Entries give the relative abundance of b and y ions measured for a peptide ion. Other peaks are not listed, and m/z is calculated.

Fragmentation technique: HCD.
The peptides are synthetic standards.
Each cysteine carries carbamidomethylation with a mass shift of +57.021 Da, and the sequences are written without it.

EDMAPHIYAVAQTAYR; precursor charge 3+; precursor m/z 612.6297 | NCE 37
175.1190 Th / 0.54 <y(1)>,
245.0768 Th / 0.26 <b(2)>,
338.1823 Th / 0.19 <y(2)>,
376.1173 Th / 0.03 <b(3)>,
409.2194 Th / 0.38 <y(3)>,
510.2671 Th / 0.80 <y(4)>,
638.3256 Th / 0.62 <y(5)>,
646.8409 Th / 0.06 <y(11) 2+>,
681.2661 Th / 0.07 <b(6)>,
695.3673 Th / 0.03 <y(12) 2+>,
709.3628 Th / 1.00 <y(6)>,
794.3502 Th / 0.07 <b(7)>,
808.4312 Th / 0.19 <y(7)>,
879.4683 Th / 0.23 <y(8)>,
957.4135 Th / 0.10 <b(8)>,
1028.4506 Th / 0.16 <b(9)>,
1042.5316 Th / 0.45 <y(9)>,
1127.5190 Th / 0.04 <b(10)>,
1155.6157 Th / 0.22 <y(10)>,
1292.6746 Th / 0.03 <y(11)>

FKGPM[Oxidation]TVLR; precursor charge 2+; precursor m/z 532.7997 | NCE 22
175.1190 Th / 0.04 <y(1)>,
276.1707 Th / 0.51 <b(2)>,
288.2030 Th / 0.02 <y(2)>,
333.1921 Th / 0.04 <b(3)>,
366.7073 Th / 0.01 <y(6) 2+>,
395.2180 Th / 0.06 <y(7) 2+>,
459.2655 Th / 0.18 <y(8) 2+>,
488.3191 Th / 0.01 <y(4)>,
732.4073 Th / 0.09 <y(6)>,
789.4287 Th / 1.00 <y(7)>,
890.4804 Th / 0.02 <b(8)>

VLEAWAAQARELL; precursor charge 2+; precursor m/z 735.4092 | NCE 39
132.1019 Th / 0.04 <y(1)>,
213.1598 Th / 0.97 <b(2)>,
245.1860 Th / 0.03 <y(2)>,
342.2024 Th / 0.34 <b(3)>,
413.2395 Th / 0.10 <b(4)>,
530.3297 Th / 0.12 <y(4)>,
599.3188 Th / 0.09 <b(5)>,
601.3668 Th / 0.23 <y(5)>,
670.3559 Th / 0.04 <b(6)>,
729.4254 Th / 0.26 <y(6)>,
741.3930 Th / 0.02 <b(7)>,
800.4625 Th / 0.67 <y(7)>,
871.4996 Th / 1.00 <y(8)>,
1057.5789 Th / 0.65 <y(9)>,
1096.5898 Th / 0.03 <b(10)>,
1128.6160 Th / 0.40 <y(10)>,
1257.6586 Th / 0.39 <y(11)>,
1370.7427 Th / 0.06 <y(12)>

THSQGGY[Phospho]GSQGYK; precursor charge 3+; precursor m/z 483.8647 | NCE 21
147.1128 Th / 0.21 <y(1)>,
239.1139 Th / 0.08 <b(2)>,
248.1317 Th / 0.06 <y(4) 2+>,
256.1166 Th / 0.04 <b(5) 2+>,
284.6273 Th / 0.07 <b(6) 2+>,
291.6477 Th / 0.13 <y(5) 2+>,
310.1761 Th / 0.04 <y(2)>,
320.1585 Th / 0.36 <y(6) 2+>,
367.1976 Th / 0.46 <y(3)>,
406.1422 Th / 0.43 <b(7) 2+>,
434.6529 Th / 0.15 <b(8) 2+>,
441.6733 Th / 0.21 <y(7) 2+>,
454.2045 Th / 0.21 <b(4)>,
470.1840 Th / 0.52 <y(8) 2+>,
495.2562 Th / 0.22 <y(4)>,
498.6948 Th / 0.61 <y(9) 2+>,
511.2259 Th / 0.25 <b(5)>,
542.1982 Th / 0.05 <b(10) 2+>,
568.2474 Th / 0.41 <b(6)>,
570.7089 Th / 0.14 <b(11) 2+>,
582.2882 Th / 0.23 <y(5)>,
639.3097 Th / 1.00 <y(6)>,
811.2770 Th / 0.26 <b(7)>,
868.2985 Th / 0.06 <b(8)>,
882.3394 Th / 0.36 <y(7)>

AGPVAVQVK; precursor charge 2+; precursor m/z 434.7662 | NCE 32
129.0659 Th / 0.06 <b(2)>,
147.1128 Th / 0.08 <y(1)>,
226.1186 Th / 0.10 <b(3)>,
246.1812 Th / 0.11 <y(2)>,
325.1870 Th / 0.04 <b(4)>,
370.7369 Th / 0.66 <y(7) 2+>,
374.2398 Th / 0.09 <y(3)>,
396.2242 Th / 0.02 <b(5)>,
399.2476 Th / 0.04 <y(8) 2+>,
473.3082 Th / 0.20 <y(4)>,
495.2926 Th / 0.06 <b(6)>,
544.3453 Th / 1.00 <y(5)>,
643.4138 Th / 0.49 <y(6)>,
740.4665 Th / 0.08 <y(7)>,
797.4880 Th / 0.03 <y(8)>

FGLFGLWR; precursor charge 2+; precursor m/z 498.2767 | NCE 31
175.1190 Th / 0.06 <y(1)>,
205.0972 Th / 0.32 <b(2)>,
318.1812 Th / 0.21 <b(3)>,
339.6897 Th / 0.04 <y(5) 2+>,
361.1983 Th / 0.07 <y(2)>,
396.2318 Th / 0.02 <y(6) 2+>,
474.2823 Th / 0.07 <y(3)>,
531.3038 Th / 0.73 <y(4)>,
678.3722 Th / 1.00 <y(5)>,
791.4563 Th / 0.24 <y(6)>,
848.4777 Th / 0.53 <y(7)>